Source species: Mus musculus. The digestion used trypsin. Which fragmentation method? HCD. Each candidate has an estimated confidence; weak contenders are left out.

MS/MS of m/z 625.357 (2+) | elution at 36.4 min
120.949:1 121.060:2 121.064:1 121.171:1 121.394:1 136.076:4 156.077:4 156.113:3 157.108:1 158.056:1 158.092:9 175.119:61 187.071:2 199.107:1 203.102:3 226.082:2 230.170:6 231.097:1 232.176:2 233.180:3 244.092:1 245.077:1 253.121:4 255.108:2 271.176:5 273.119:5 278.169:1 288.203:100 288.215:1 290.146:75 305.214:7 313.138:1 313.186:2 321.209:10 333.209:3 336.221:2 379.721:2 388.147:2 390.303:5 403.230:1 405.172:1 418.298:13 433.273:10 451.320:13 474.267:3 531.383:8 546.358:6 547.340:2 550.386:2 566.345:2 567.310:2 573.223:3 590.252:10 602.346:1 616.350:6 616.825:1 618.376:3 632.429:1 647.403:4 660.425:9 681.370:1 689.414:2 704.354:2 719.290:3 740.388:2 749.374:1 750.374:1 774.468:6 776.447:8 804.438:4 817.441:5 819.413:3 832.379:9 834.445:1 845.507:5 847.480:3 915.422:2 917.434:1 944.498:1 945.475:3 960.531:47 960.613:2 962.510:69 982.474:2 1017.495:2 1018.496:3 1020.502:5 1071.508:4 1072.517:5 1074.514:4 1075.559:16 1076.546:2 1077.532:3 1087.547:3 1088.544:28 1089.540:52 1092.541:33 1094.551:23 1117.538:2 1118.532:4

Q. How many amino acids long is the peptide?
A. A total of 8 residues.

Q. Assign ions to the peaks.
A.
175.12	y1+ +R
288.20	y2+ +L
403.23	y3+ +D
474.27	y4+ +A
704.35	y6+ +TE
817.44	y7+ +L
433.27	b1+ +[+304.2071]-Q
546.36	b2+ +L
647.40	b3+ +T
776.45	b4+ +E
847.48	b5+ +A
962.51	b6+ +D
157.11	y1-H2O+
158.09	y1-NH3+
271.18	y2-NH3+
944.50	b6-H2O+
945.48	b6-NH3+
616.35	precursor-H2O++
305.21	intact tag

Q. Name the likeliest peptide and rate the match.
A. [+304.2071]-QLTEADLR, probability 99%
Likely interfering peptide: [+304.2071]-LLENADDR, charge 2, m/z 625.34; its peaks: y2+ 290.15, y3+ 405.17, b2+ 531.38, y5+ 590.25, b3+ 660.43, y6+ 719.29, b4+ 774.47, y7+ 832.38, b5+ 845.51, b6+ 960.53, b7+ 1075.56